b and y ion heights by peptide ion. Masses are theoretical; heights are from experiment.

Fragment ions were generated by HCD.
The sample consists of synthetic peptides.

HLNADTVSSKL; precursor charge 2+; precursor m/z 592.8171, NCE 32
BEGIN PEAKS
132.102:171 (y1)
251.150:1000 (b2)
260.197:465 (y2)
347.229:220 (y3)
365.193:135 (b3)
434.261:340 (y4)
436.230:153 (b4)
527.270:79 (b10 2+)
533.329:79 (y5)
551.257:340 (b5)
652.305:352 (b6)
751.373:512 (b7)
838.405:326 (b8)
925.437:353 (b9)
934.484:947 (y9)
1047.568:411 (y10)
END PEAKS

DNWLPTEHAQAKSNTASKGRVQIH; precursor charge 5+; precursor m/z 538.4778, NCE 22
BEGIN PEAKS
156.077:62 (y1)
230.077:438 (b2)
416.156:372 (b3)
433.237:12 (y12 3+)
529.241:132 (b4)
565.980:30 (y16 3+)
611.666:30 (y17 3+)
649.352:19 (y12 2+)
654.680:38 (y18 3+)
688.363:119 (y19 3+)
720.714:1000 (y20 3+)
758.409:26 (y21 3+)
END PEAKS

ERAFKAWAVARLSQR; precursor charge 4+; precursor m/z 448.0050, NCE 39
BEGIN PEAKS
175.119:433 (y1)
286.151:174 (b2)
297.161:5 (b7 3+)
303.178:32 (y2)
330.201:27 (y5 2+)
352.198:139 (b6 2+)
357.188:196 (b3)
365.720:95 (y6 2+)
390.210:85 (y3)
415.254:253 (y7 2+)
445.238:26 (b7 2+)
450.772:1000 (y8 2+)
478.277:35 (y12 3+)
480.756:7 (b8 2+)
503.294:141 (y4)
504.257:219 (b4)
543.812:620 (y9 2+)
579.331:341 (y10 2+)
632.352:192 (b5)
643.378:34 (y11 2+)
703.389:56 (b6)
730.432:10 (y6)
END PEAKS

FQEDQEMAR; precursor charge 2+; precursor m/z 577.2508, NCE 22
BEGIN PEAKS
175.119:39 (y1)
246.156:57 (y2)
276.134:630 (b2)
375.166:3 (y6 2+)
377.197:66 (y3)
405.177:108 (b3)
439.687:7 (y7 2+)
503.717:167 (y8 2+)
506.239:63 (y4)
520.204:47 (b4)
634.298:93 (y5)
648.262:18 (b5)
749.325:224 (y6)
777.305:16 (b6)
878.367:1000 (y7)
908.345:13 (b7)
979.383:13 (b8)
1006.426:34 (y8)
END PEAKS

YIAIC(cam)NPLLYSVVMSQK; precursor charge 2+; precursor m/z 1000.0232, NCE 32
BEGIN PEAKS
147.113:44 (y1)
275.171:41 (y2)
277.155:1000 (b2)
348.192:849 (b3)
362.203:252 (y3)
461.276:52 (b4)
493.244:309 (y4)
592.312:258 (y5)
691.381:63 (y6)
778.413:300 (y7)
941.476:479 (y8)
1054.560:255 (y9)
1167.644:82 (y10)
1264.697:615 (y11)
1378.740:266 (y12)
1538.771:239 (y13)
1651.855:60 (y14)
END PEAKS

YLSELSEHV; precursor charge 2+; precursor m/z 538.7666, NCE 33
BEGIN PEAKS
118.086:80 (y1)
255.145:575 (y2)
277.155:259 (b2)
357.177:33 (y6 2+)
364.187:38 (b3)
384.188:166 (y3)
471.220:189 (y4)
584.304:236 (y5)
713.346:94 (y6)
800.378:1000 (y7)
913.463:163 (y8)
END PEAKS

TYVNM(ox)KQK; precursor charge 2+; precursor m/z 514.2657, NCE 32
BEGIN PEAKS
147.113:1000 (y1)
265.118:469 (b2)
382.210:208 (y6 2+)
463.742:256 (y7 2+)
664.345:338 (y5)
763.413:573 (y6)
END PEAKS

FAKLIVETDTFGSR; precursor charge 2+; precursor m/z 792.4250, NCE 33
BEGIN PEAKS
175.119:77 (y1)
219.113:74 (b2)
262.151:12 (y2)
319.172:26 (y3)
347.208:171 (b3)
460.292:681 (b4)
466.241:27 (y4)
567.289:298 (y5)
573.376:201 (b5)
672.444:62 (b6)
682.315:74 (y6)
683.372:148 (y12 2+)
718.891:20 (y13 2+)
783.363:271 (y7)
912.406:459 (y8)
1011.474:1000 (y9)
1017.562:10 (b9)
1124.558:876 (y10)
1237.642:516 (y11)
1365.737:42 (y12)
END PEAKS

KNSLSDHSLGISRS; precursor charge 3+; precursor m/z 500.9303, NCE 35
BEGIN PEAKS
106.050:170 (y1)
243.145:65 (b2)
262.151:53 (y2)
316.690:9 (y6 2+)
330.177:27 (b3)
349.183:170 (y3)
391.693:406 (b7 2+)
428.735:248 (y8 2+)
435.209:283 (b8 2+)
443.261:16 (b4)
462.267:125 (y4)
486.249:77 (y9 2+)
491.751:36 (b9 2+)
519.289:1000 (y5)
529.765:160 (y10 2+)
586.307:123 (y11 2+)
620.320:13 (b12 2+)
629.823:244 (y12 2+)
632.373:573 (y6)
645.320:239 (b6)
686.844:342 (y13 2+)
719.405:620 (y7)
782.379:40 (b7)
856.464:105 (y8)
869.411:15 (b8)
971.490:55 (y9)
1058.522:105 (y10)
1171.607:14 (y11)
END PEAKS

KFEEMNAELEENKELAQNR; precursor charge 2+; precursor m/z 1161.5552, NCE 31
BEGIN PEAKS
175.119:263 (y1)
276.171:107 (b2)
289.162:285 (y2)
405.213:241 (b3)
417.220:382 (y3)
488.258:760 (y4)
534.256:200 (b4)
601.342:832 (y5)
665.296:328 (b5)
730.384:637 (y6)
772.389:43 (y13 2+)
779.339:225 (b6)
829.411:80 (y14 2+)
850.376:302 (b7)
858.479:279 (y7)
894.931:162 (y15 2+)
959.452:269 (y16 2+)
972.522:476 (y8)
979.419:403 (b8)
1023.973:352 (y17 2+)
1074.499:39 (b18 2+)
1092.503:271 (b9)
1097.508:339 (y18 2+)
1101.565:659 (y9)
1221.546:185 (b10)
1230.607:920 (y10)
1343.691:1000 (y11)
1350.588:137 (b11)
1464.631:85 (b12)
1472.734:577 (y12)
1543.771:642 (y13)
1592.726:63 (b13)
1657.814:537 (y14)
1721.769:91 (b14)
1788.854:250 (y15)
1834.853:72 (b15)
1917.897:98 (y16)
END PEAKS

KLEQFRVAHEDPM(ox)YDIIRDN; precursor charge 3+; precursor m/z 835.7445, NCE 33
BEGIN PEAKS
133.061:83 (y1)
242.186:109 (b2)
248.088:19 (y2)
371.229:63 (b3)
401.732:23 (b6 2+)
404.189:95 (y3)
486.785:43 (b8 2+)
499.287:10 (b4)
517.273:102 (y4)
528.245:9 (y8 2+)
555.314:227 (b9 2+)
576.771:281 (y9 2+)
619.836:223 (b10 2+)
630.357:319 (y5)
634.285:16 (y10 2+)
677.349:1000 (b11 2+)
725.875:71 (b12 2+)
745.384:198 (y6)
799.393:54 (b13 2+)
802.457:53 (b6)
901.525:36 (b7)
908.447:248 (y7)
930.439:19 (y15 2+)
938.438:41 (b15 2+)
972.562:104 (b8)
1055.483:43 (y8)
1109.621:61 (b9)
1132.524:36 (y18 2+)
1152.535:223 (y9)
1189.066:18 (y19 2+)
1238.664:25 (b10)
1267.562:22 (y10)
1353.691:121 (b11)
END PEAKS